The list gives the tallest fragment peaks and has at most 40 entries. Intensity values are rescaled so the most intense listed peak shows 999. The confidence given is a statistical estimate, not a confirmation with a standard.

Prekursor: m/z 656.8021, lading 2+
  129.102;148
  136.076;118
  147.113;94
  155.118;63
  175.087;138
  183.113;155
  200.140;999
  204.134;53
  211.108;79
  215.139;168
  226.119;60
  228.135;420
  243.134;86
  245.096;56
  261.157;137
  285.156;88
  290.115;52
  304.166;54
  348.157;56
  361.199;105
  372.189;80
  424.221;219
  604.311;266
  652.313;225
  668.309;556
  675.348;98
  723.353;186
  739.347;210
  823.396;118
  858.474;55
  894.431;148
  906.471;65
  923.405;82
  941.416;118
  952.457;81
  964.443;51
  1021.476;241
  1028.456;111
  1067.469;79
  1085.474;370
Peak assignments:
ion	m/z
y1 +K	147.113
y2 +G	204.134
y3 +G	261.157
y4 +Y	424.221
y6 +PM(+15.99)	668.309
y7 +A	739.347
y8 +W(+15.99)	941.416
y9 +S	1028.456
y10 +G	1085.474
b2 +NL	228.135
b3 +G	285.156
b4 +S	372.189
y1-H2O	129.102
y6-CH4SO	604.311
y7-CH4SO	675.348
y10-CH4SO	1021.476
y10-H2O	1067.469
b2-NH3	211.108
a2	200.140
internal-PM(+15.99)	245.096
internal-SW(+15.99)	290.115
Imm-Y	136.076
Call: NLGSW(+15.99)APM(+15.99)YGGK
ID confidence: 80%
Alternatives: NLGSW(+15.99)AP(+15.99)MYGGK, probability 5%
The doubt is over which residue is modified.
Source protein: Hypothetical lipoprotein (Fjoh_1407, A5FK33)
Residues: 211-222
Protein's organism: Flavobacterium johnsoniae
Measured neutral mass: 1311.590 Da

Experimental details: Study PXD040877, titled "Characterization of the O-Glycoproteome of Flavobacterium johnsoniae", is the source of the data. Species sampled: Flavobacterium johnsoniae UW101. The peptides result from digestion with trypsin. Instrument | Orbitrap Fusion Lumos.